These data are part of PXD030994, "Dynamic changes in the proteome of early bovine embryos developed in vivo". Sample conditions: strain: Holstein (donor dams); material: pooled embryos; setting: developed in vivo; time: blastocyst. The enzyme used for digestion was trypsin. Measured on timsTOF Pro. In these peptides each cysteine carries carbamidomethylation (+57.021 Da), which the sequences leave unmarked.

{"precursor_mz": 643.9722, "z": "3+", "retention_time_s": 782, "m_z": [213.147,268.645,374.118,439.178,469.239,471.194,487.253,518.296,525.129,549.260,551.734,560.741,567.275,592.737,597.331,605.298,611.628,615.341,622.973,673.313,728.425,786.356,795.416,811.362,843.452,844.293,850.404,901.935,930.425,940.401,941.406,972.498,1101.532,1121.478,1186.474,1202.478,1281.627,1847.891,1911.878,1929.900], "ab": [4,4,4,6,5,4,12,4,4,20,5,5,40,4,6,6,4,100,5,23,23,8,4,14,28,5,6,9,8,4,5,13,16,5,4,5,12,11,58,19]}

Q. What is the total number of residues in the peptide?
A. 16 residues.

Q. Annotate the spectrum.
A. 518.30 y4, 615.34 y5, 728.43 y6, 843.45 y7, 972.50 y8, 1101.53 y9, 673.31 y11(2+), 786.36 y13(2+), 850.40 y14(2+), 1202.48 b10, 597.33 y5-H2O, 1281.63 y11-CH4SO, 567.28 b5-H2O, 811.36 b7-H2O, 940.40 b8-H2O, 471.19 b8-NH3(2+), 592.74 b10-H2O(2+), 1929.90 prec, 374.12 int. EED, 469.24 int. PENK

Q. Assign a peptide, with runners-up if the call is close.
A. ETKPEPM[Oxidation]EEDLPENKK (prob. 0.99)

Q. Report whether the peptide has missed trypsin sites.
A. The count is 1, after K15.

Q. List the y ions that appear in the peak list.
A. y4, y5, y6, y7, y8, y9, y11, y13 and y14.

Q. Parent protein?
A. Stress-induced-phosphoprotein 1 (STIP1, Q3ZBZ8), residues 208 to 223 (other genes whose proteins hold it: 1).